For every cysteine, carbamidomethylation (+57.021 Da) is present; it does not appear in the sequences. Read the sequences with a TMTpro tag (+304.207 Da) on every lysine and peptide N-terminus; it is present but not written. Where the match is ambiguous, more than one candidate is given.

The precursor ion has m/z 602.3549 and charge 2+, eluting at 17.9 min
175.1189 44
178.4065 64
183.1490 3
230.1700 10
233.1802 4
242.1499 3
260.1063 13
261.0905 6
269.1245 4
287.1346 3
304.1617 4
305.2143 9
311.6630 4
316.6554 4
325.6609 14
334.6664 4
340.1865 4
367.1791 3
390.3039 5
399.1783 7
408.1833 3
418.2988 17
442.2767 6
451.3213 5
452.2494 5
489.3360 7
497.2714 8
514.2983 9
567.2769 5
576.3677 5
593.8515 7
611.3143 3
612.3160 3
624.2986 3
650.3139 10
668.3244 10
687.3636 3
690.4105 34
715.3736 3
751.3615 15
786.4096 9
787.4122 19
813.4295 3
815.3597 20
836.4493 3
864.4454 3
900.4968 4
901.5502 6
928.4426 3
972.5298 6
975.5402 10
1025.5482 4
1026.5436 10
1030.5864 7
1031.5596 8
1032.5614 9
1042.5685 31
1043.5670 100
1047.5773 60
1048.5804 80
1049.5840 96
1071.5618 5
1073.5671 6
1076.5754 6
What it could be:
1) IASNPLER	confident
Modifications: only the fixed ones; Formula: C46[13C]7H91N13[15N]2O16; Calculated mass: 1202.6944 Da; Share of listed intensity explained: 18%; Bond coverage: 6 of 7; Protein: Protein TASOR (TASOR, Q9UK61); Location: 1111-1118
Assignments:
175.1189,y1
287.1346,y2-NH3
304.1617,y2
305.2143,tag ion
390.3039,a1
418.2988,b1
489.3360,b2
497.2714,y4-NH3
514.2983,y4
576.3677,b3
611.3143,y5-NH3
690.4105,b4
715.3736,y6
786.4096,y7

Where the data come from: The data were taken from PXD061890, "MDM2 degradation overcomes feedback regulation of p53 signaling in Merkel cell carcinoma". The sample material stems from Homo sapiens. The protease here was trypsin. Instrument: Orbitrap Fusion Lumos; fragmentation: HCD.